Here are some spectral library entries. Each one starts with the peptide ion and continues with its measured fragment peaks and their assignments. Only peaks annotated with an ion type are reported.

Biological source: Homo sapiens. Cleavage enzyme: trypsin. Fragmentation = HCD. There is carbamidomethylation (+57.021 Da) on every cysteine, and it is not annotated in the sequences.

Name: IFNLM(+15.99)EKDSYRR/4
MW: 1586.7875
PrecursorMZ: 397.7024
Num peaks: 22
120.0808 32 immonium F
175.1187 3 y1
233.1642 16 a2
234.1213 1 internal-FN-CO
261.1588 4 b2
262.1180 10 internal-FN
291.1606 17 y4 2+
405.2039 8 y9 3+
412.7221 3 y6 2+
443.2178 46 y10 3+
477.2426 8 y7 2+
492.2408 100 y11 3+
518.7609 11 y8-CH4SO 2+
550.7600 20 y8 2+
575.3026 12 y9-CH4SO 2+
581.3140 2 y4
607.3016 22 y9 2+
632.3223 5 y10-CH4SO 2+
632.8264 5 y10-CH4SO 2+ isotope
655.8092 6 y10-NH3 2+
664.3223 15 y10 2+
747.3326 2 b6-NH3
Probability: 0.99

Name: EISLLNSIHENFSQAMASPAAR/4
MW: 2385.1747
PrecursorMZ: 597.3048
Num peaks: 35
120.0819 19 immonium F
169.0983 5 internal-PA
173.1297 16 internal-IS-CO
175.0914 7 internal-AM-CO
175.1202 12 y1
201.1248 11 internal-IS
203.0862 7 internal-AM
207.6281 18 y4 2+
215.1406 46 a2
216.0995 7 internal-SQ
225.1249 7 b2-H2O
240.1360 7 internal-PAA
243.1356 11 b2
251.1445 6 y5 2+
312.1573 15 b3-H2O
317.1954 8 y3
330.1682 5 b3
397.2245 5 y4-NH3
414.2487 63 y4
425.2420 22 b4-H2O
443.2561 4 b4
501.2816 63 y5
538.3286 7 b5-H2O
554.3099 8 y6-H2O
572.3194 100 y6
685.3534 6 y7-H2O
686.3475 4 y19 3+
690.3553 5 b12-H2O 2+
699.3607 4 b12 2+
703.3603 44 y7
733.8738 4 b13-H2O 2+
756.3869 4 y8-H2O
774.3972 29 y8
902.4566 4 y9
1232.6405 4 b11-H2O
Probability: 0.99

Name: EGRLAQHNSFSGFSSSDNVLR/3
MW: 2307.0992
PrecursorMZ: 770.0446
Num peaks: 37
110.0722 40 immonium H
120.0817 28 immonium F
175.1204 35 y1
252.1107 22 internal-HN
288.2039 6 y2
343.1756 8 b3
396.7120 16 b7 2+
444.7285 14 b8-H2O 2+
445.2242 17 b8-NH3 2+
453.7331 38 b8 2+
488.2451 45 b9-H2O 2+
497.2506 28 b9 2+
499.3027 14 a5
501.3173 89 y4
509.2896 5 b5-H2O
527.2992 32 b5
562.2756 7 b10-NH3 2+
605.7894 15 b11-NH3 2+
616.3456 8 y5
627.3624 16 a6
633.8009 7 b12-H2O 2+
634.3048 8 b12-NH3 2+
637.3462 27 b6-H2O
642.8106 5 b12 2+
655.3549 93 b6
703.3815 28 y6
764.4189 23 a7
774.4041 15 b7-H2O
790.4098 60 y7
792.4183 41 b7
859.4412 6 y8-H2O
877.4423 100 y8
1024.5128 36 y9
1081.5331 61 y10
1168.5659 82 y11
1315.6431 16 y12
1402.6792 15 y13
Probability: 0.99

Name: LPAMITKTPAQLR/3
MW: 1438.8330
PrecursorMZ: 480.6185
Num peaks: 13
175.1187 9 y1
183.1493 9 a2
211.1427 8 b2
292.6790 40 y5 2+
300.1375 32 internal-PAM
413.2216 10 b4
442.9207 7 y12 3+
487.2973 23 y4
584.3528 100 y5
615.3516 11 y11 2+
685.4019 36 y6
813.4839 11 y7
914.5374 31 y8
Probability: 0.99